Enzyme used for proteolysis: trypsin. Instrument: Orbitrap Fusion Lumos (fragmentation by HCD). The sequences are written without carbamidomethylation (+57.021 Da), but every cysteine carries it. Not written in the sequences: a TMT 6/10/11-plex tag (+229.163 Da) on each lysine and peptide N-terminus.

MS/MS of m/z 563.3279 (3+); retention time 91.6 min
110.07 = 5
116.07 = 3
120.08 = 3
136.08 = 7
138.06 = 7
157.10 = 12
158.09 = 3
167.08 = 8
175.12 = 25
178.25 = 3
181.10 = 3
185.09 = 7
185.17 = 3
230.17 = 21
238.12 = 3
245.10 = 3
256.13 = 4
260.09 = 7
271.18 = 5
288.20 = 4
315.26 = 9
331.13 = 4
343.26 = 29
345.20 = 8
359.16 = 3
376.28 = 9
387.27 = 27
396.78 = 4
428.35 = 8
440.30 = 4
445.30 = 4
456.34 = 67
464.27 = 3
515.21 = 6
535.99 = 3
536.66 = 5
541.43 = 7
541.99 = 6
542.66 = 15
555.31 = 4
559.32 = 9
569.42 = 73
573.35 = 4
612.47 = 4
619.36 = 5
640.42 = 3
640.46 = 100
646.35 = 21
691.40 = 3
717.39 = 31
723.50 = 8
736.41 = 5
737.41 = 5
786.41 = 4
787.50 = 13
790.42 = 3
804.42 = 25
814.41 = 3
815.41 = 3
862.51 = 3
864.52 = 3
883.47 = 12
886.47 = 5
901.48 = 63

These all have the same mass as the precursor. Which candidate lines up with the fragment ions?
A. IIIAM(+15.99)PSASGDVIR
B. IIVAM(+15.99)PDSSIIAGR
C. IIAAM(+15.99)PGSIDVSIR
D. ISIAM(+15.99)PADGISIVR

A; IIIAM(+15.99)PSASGDVIR.

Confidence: 99%
Ion assignments:
157.10  int. PS-CO
158.09  y(1)-NH3+
167.08  int. PS-H2O
175.12  y(1)+
185.09  int. PS
230.17  tag ion
238.12  int. PSA-H2O
245.10  int. M(+15.99)P
256.13  int. PSA
260.09  int. SGD
271.18  y(2)-NH3+
288.20  y(2)+
315.26  a(1)+
331.13  int. ASGD
343.26  b(1)+
359.16  int. SGDV
387.27  y(3)+
428.35  a(2)+
456.34  b(2)+
515.21  int. PSASGD
541.43  a(3)+
541.99  prec-CH4SO+++
559.32  y(5)+
569.42  b(3)+
612.47  a(4)+
640.46  b(4)+
646.35  y(6)+
717.39  y(7)+
723.50  b(5)-CH4SO+
786.41  y(8)-H2O+
787.50  b(5)+
804.42  y(8)+
883.47  y(9)-H2O+
901.48  y(9)+